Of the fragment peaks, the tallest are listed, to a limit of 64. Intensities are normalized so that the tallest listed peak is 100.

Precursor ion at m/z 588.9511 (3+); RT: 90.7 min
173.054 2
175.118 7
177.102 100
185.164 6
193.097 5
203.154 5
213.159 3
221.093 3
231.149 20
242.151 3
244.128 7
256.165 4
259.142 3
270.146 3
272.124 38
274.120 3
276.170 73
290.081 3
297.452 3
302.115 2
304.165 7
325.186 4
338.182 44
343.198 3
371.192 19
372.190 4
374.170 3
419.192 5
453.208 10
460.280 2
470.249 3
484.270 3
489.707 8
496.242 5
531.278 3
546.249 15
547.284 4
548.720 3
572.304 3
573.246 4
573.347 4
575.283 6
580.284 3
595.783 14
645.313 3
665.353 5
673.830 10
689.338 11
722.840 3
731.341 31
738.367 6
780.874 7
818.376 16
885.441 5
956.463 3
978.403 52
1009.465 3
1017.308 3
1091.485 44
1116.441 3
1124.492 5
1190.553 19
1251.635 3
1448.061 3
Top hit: (cam)-FVDGVVIC(cam)EVHDYR (high)
Bonds covered: 12 of 13 | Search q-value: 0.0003
Ions assigned:
173.054  internal DG
175.118  y1+
177.102  a1+
185.164  internal VI-CO
213.159  internal VI
256.165  internal GVV
272.124  internal VDG
274.120  internal IC(cam)
276.170  a2+
290.081  internal C(cam)E
304.165  b2+
338.182  y2+
371.192  internal VDGV
419.192  b3+
453.208  y3+
489.707  y7++
546.249  y8++
547.284  a5+
573.246  y4-NH3+
575.283  b5+
595.783  y9++
645.313  y10++
673.830  y11++
689.338  y5+
731.341  y12++
780.874  y13++
818.376  y6+
978.403  y7+
1091.485  y8+
1190.553  y9+

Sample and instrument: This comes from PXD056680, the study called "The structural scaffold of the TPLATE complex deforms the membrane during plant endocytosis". Source organism: Arabidopsis thaliana. Purified TPLATE complex crosslinked with DSSO in solution, reduced, alkylated, Trypsin/LysC digested; nanoLC on 50 cm μPAC C18 column, Orbitrap Fusion Lumos data-dependent acquisition with stepped HCD. Digest: trypsin.